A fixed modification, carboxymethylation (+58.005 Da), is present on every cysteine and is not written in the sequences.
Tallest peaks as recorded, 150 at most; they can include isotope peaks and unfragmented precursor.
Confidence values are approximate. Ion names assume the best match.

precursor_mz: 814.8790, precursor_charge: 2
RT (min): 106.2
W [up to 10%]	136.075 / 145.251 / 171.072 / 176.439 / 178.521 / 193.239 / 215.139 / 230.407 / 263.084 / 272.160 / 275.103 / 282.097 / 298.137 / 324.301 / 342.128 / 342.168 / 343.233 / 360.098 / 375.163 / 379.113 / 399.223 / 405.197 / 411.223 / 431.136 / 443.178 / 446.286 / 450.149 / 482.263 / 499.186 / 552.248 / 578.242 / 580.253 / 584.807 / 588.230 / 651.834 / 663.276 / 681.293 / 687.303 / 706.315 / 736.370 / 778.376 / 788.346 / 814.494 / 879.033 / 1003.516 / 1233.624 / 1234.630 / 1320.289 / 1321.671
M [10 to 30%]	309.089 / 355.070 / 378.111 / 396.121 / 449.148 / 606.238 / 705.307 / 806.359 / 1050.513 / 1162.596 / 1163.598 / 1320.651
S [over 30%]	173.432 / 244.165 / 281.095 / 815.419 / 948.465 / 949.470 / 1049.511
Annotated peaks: 136.075 = immonium Y | 215.139 = internal-LT | 244.165 = y2 | 272.160 = internal-SAL | 281.095 = a2 | 282.097 = a2 iso1 | 309.089 = b2 | 342.128 = internal-PDE | 343.233 = y3 | 378.111 = b3-H2O | 379.113 = b3-H2O iso1 | 396.121 = b3 | 443.178 = internal-TPDE | 449.148 = b4-H2O | 450.149 = b4-H2O iso1 | 606.238 = internal-PDETY | 651.834 = y12-H2O++ | 663.276 = b6-H2O | 681.293 = b6 | 705.307 = internal-PDETYV | 706.315 = internal-PDETYV iso1 | 806.359 = prec-NH3++ | 948.465 = y8 | 949.470 = y8 iso1 | 1049.511 = y9 | 1050.513 = y9 iso1 | 1162.596 = y10 | 1163.598 = y10 iso1 | 1233.624 = y11 | 1234.630 = y11 iso1
Candidate sequences:
  CFSALTPDETYVPK (prob. 99%)
Modified residues: only the fixed ones | Elemental formula: C73H109N15O25S | Error: -0.3 ppm | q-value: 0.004 | Organism: Bos taurus | Cleavage: one end was not made by the enzyme

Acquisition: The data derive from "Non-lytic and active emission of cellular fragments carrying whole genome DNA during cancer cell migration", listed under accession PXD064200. Organism: Mus musculus. The study characterises large non-lytic cellular fragments, termed motile vesicles (MoVes), released by migrating cancer cells, and asks whether they carry genomic DNA and distinct proteins. Vesicle proteins isolated from the conditioned medium of mouse 4T1 breast cancer cells were profiled by LC-MS/MS. Only one run is deposited here, so no comparisons are supported. The protease used was trypsin. Data acquired on Orbitrap Fusion.